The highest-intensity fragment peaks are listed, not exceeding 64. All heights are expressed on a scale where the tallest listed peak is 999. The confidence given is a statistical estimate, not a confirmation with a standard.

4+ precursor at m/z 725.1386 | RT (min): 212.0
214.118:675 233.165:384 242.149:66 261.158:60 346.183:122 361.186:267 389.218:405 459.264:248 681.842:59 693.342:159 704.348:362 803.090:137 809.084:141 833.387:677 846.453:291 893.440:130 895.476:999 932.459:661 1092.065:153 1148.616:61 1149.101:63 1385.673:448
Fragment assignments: 346.18 is y3 +NGR, 459.26 is y4 +I, 704.35 is y6 +NM, 833.39 is y7 +E, 932.46 is y8 +V, 1385.67 is y12, 693.34 is y12++, 1092.07 is y20++, 1148.62 is y21++ +L, 846.45 is y23+++ +LQ, 895.48 is y24+++ +F, 214.12 is b2 +NV, 361.19 is b3 +F, 233.17 is int FL-CO, 242.15 is int LQ, 261.16 is int FL, 389.22 is int FLQ
Possible sequences:
- NVFLQLNADKIAGKPENIVENMINGR, probable
Mods: none | Monoisotopic mass: 2896.5229 Da | Error: +0.8 ppm | Bonds covered: 10 of 25 | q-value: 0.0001 | Species: Pseudomonas putida | Observed mass: 2896.525 Da | Order not fixed by the main ion series: N1-V2, L4-Q5, N7-K14, P15-I18, N21-M22, N24-R26

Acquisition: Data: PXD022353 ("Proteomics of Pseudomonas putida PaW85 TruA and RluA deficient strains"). Origin (species): Pseudomonas putida KT2440. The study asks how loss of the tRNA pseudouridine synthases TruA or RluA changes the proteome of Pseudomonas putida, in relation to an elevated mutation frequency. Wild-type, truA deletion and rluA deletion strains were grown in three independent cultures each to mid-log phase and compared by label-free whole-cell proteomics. Recorded for this sample: strain: PaW85 (KT2440 isogenic); material: whole cells; genotype: truA deletion; medium: M9 glucose + casamino acids; time: mid-log phase. Enzyme: trypsin. The data come from LTQ Orbitrap XL.